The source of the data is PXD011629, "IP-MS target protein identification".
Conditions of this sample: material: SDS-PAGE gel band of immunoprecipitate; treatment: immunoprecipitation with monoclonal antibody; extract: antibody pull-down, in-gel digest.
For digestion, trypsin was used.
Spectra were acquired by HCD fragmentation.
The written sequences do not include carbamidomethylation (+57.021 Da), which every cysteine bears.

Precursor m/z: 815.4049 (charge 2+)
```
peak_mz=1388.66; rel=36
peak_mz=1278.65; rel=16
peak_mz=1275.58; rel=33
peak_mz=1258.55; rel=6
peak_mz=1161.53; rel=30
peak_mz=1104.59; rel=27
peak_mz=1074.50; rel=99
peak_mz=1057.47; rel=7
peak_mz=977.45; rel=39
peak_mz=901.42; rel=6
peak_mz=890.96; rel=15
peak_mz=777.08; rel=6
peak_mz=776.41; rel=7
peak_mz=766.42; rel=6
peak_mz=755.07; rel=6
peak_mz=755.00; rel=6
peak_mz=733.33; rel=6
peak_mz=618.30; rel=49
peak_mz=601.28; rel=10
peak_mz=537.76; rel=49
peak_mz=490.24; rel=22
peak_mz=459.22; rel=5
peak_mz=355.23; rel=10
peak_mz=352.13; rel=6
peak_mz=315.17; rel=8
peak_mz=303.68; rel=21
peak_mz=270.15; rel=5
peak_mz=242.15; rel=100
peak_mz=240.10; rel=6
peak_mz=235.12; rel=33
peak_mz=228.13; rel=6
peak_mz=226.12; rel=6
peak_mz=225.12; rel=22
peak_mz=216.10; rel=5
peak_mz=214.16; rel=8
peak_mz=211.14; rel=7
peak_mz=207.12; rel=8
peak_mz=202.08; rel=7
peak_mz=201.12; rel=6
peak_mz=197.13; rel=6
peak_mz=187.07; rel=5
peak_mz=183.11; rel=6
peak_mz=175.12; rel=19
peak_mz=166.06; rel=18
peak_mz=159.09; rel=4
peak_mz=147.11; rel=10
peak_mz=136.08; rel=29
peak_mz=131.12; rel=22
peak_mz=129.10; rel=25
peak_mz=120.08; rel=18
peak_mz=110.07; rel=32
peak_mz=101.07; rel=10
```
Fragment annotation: 101.07 = imm. Q; 120.08 = imm. F; 175.12 = y1; 202.08 = int NS; 214.16 = a2; 225.12 = b2-NH3; 226.12 = int QP; 228.13 = int IN; 242.15 = b2; 315.17 = int INS; 355.23 = b3; 490.24 = y4; 537.76 = y9 2+; 601.28 = y5-NH3; 618.30 = y5; 733.33 = y6; 977.45 = y8; 1057.47 = y9-NH3; 1074.50 = y9; 1161.53 = y10; 1258.55 = y11-NH3; 1275.58 = y11; 1388.66 = y12
Likeliest peptide: LQINSPPFDQPMSR [0.99]
Mods: none
Chemical formula: C71H112N20O22S
Calculated monoisotopic mass: 1628.7981 Da
Matched intensity: 63%
Protein match: Cyclin-dependent kinase 17 (CDK17, Q00537)
Residues: 161-174
Taxon: Homo sapiens
Residues the ladder does not order: L1-Q2, P7-F8, P11-S13